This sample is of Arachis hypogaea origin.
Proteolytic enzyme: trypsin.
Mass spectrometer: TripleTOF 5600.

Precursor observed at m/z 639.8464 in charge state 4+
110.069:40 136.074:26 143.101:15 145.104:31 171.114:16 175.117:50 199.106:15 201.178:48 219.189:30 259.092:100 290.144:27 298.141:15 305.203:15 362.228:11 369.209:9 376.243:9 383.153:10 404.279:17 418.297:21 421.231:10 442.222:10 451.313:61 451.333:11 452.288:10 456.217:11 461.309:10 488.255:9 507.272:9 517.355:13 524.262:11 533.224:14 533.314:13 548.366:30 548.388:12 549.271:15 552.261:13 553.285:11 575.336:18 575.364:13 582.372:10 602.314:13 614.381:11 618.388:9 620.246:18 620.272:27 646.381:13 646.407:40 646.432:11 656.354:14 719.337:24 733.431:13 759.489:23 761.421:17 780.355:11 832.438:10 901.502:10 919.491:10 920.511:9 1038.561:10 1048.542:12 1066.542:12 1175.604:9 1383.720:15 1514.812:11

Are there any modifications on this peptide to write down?
Yes, namely an iTRAQ 8-plex tag on the N-terminus.

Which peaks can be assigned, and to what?
y_1 = 175.117; y_2 = 290.144; y_5 = 533.224; y_6 = 620.272; y_7 = 719.337; y_19++ = 1048.542; b_1 = 362.228; b_2 = 461.309; b_3 = 575.336; b_4 = 761.421; b_6 = 919.491; b_7 = 1066.542; b_8++ = 602.314; b_11 = 1514.812; b_10-H2O = 1383.720; a_4 = 733.431; a_7 = 1038.561; imm. H = 110.069

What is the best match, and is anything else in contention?
(+304.21)-GVNWASFHPTLPLIVSGADDR (confidence 90%)